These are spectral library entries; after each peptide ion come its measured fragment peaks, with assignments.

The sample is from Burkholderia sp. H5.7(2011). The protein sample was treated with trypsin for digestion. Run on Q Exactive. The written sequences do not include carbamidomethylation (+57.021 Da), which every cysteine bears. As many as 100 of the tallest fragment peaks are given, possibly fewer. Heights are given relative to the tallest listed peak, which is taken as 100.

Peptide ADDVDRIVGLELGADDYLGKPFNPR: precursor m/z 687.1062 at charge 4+
197.1299 (6%)
199.1819 (3%)
213.1600 (2%) "internal IV"
215.1392 (10%) "internal LE-CO"
225.1249 (2%) "internal LE-H2O"
227.1756 (2%)
231.0621 (2%) "internal DD"
242.1488 (2%) "internal LGA"
243.1355 (3%) "internal LE"
244.0946 (2%) "internal GAD"
255.1465 (2%) "y2-NH3"
263.1034 (2%)
272.1722 (11%) "y2"
277.1538 (2%) "internal YL"
283.1451 (2%)
299.2086 (3%) "internal LGK"
300.1556 (10%) "internal GLE"
302.0978 (18%) "b3"
303.6685 (7%)
353.1816 (2%)
359.1206 (11%) "internal GADD"
359.1659 (2%)
379.1968 (8%)
386.2145 (5%) "y3"
392.1824 (2%) "internal DYL"
394.1250 (6%) "internal DDY"
426.1985 (2%)
428.7317 (2%)
445.2517 (6%)
454.1920 (2%)
464.7745 (2%) "y8(2+)"
471.2418 (2%) "b9(2+)"
472.2049 (5%)
486.2276 (2%)
494.1879 (2%)
513.7845 (7%)
522.1842 (8%)
544.3187 (2%)
546.3059 (8%) "y9(2+)"
583.2372 (2%)
601.2629 (2%)
603.8194 (10%) "y10(2+)"
607.2696 (2%)
630.3373 (100%) "y5"
635.2658 (7%)
661.3357 (10%) "y11(2+)"
662.3228 (3%)
672.2965 (14%) "b6"
696.8521 (11%) "y12(2+)"
698.3799 (5%)
715.3716 (6%)
724.3782 (2%)
725.3613 (66%) "y13(2+)"
725.5067 (3%)
727.3822 (2%)
730.3897 (2%)
744.0673 (2%) "y20(3+)"
755.4102 (3%)
757.3844 (7%) "a7"
758.4334 (12%) "y6"
759.4254 (7%)
761.3964 (3%)
781.9034 (33%) "y14(2+)"
782.7525 (6%)
783.0594 (2%)
783.4211 (8%)
785.3797 (19%) "b7"
789.4150 (2%)
798.4384 (4%)
813.4135 (2%)
815.4551 (64%) "y7"
815.7557 (2%)
837.4267 (2%) "y15-H2O(2+)"
837.9147 (5%) "y15-NH3(2+)"
842.4097 (6%)
846.4277 (10%) "y15(2+)"
853.7788 (7%) "y23(3+)"
854.1265 (9%)
856.4529 (5%) "a8"
868.4921 (2%)
871.4323 (3%)
884.4504 (20%) "b8"
903.4603 (2%)
928.5409 (23%) "y8"
931.4762 (5%) "y17(2+)"
941.4725 (37%) "b9"
955.4932 (2%)
997.5367 (8%)
1020.4998 (2%)
1026.5513 (7%)
1037.4902 (2%)
1054.5576 (24%) "b10"
1091.6021 (9%) "y9"
1155.5928 (3%)
1156.6068 (5%)
1183.5996 (43%) "b11"
1321.6501 (6%) "y11"
1449.6771 (3%)
1450.7246 (3%)
Confidence: near certain

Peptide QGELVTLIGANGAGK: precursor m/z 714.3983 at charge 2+
101.0716 (16%) "a1"
102.0556 (7%) "Imm-E"
110.0716 (8%)
120.0814 (10%)
127.0870 (31%)
129.0662 (5%) "internal GA"
129.1025 (45%) "y1-H2O"
130.0866 (5%) "y1-NH3"
136.0755 (11%)
147.1132 (9%) "y1"
157.1342 (6%)
158.0926 (3%) "a2"
168.0774 (7%) "b2-H2O"
169.0606 (6%) "b2-NH3"
175.1194 (16%)
185.1650 (6%)
186.0876 (20%) "b2"
186.1241 (8%) "y2-H2O"
197.1281 (3%) "internal TL-H2O"
200.1033 (7%)
201.1237 (8%) "internal VT"
204.1348 (16%) "y2"
208.7225 (7%)
215.1395 (7%) "internal TL"
216.1351 (5%)
224.1034 (15%)
230.1502 (6%)
242.1139 (17%)
244.1658 (5%)
246.1565 (11%)
257.1261 (3%)
259.1406 (23%)
270.1071 (5%)
271.1424 (9%)
275.1723 (5%) "y3"
283.1405 (6%)
296.1977 (5%)
297.1200 (12%) "b3-H2O"
298.1032 (18%) "b3-NH3"
300.1571 (12%) "internal GEL"
313.1515 (23%)
315.1298 (44%) "b3"
330.1773 (37%)
332.1933 (13%) "y4"
365.1827 (14%)
369.1769 (6%)
383.1949 (17%)
400.2180 (3%) "a4"
410.2032 (17%) "b4-H2O"
411.1888 (26%) "b4-NH3"
412.1871 (3%)
415.1823 (5%)
428.2135 (11%) "b4"
446.2338 (17%) "y5"
482.2641 (10%)
486.2229 (5%)
499.2897 (3%) "a5"
509.2739 (8%) "b5-H2O"
510.2569 (7%) "b5-NH3"
517.2768 (11%) "y6"
527.2834 (6%) "b5"
553.3091 (10%)
557.2701 (7%) "y7-NH3"
570.3369 (100%)
572.3283 (3%)
574.2959 (73%) "y7"
592.3054 (3%)
593.2935 (17%)
610.3162 (8%) "b6-H2O"
611.3015 (9%) "b6-NH3"
654.3726 (9%)
670.3569 (5%) "y8-NH3"
683.4236 (13%)
684.4176 (9%)
687.3811 (53%) "y8"
696.3876 (6%)
705.3929 (37%) "parent-H2O(2+)"
709.3126 (5%)
723.4009 (7%) "b7-H2O"
754.4600 (26%)
764.3952 (3%)
797.4778 (7%)
800.4671 (29%) "y9"
801.4569 (8%)
836.4827 (6%) "b8-H2O"
869.4871 (23%)
883.4973 (7%) "y10-H2O"
884.4839 (8%) "y10-NH3"
901.5119 (93%) "y10"
942.5025 (3%)
950.4714 (6%)
955.5237 (5%)
984.5129 (41%)
1000.5801 (31%) "y11"
1097.5959 (26%)
1113.6711 (14%) "y12"
1126.6343 (6%)
1168.6331 (35%)
1170.6282 (7%)
1242.6897 (6%)
Confidence: near certain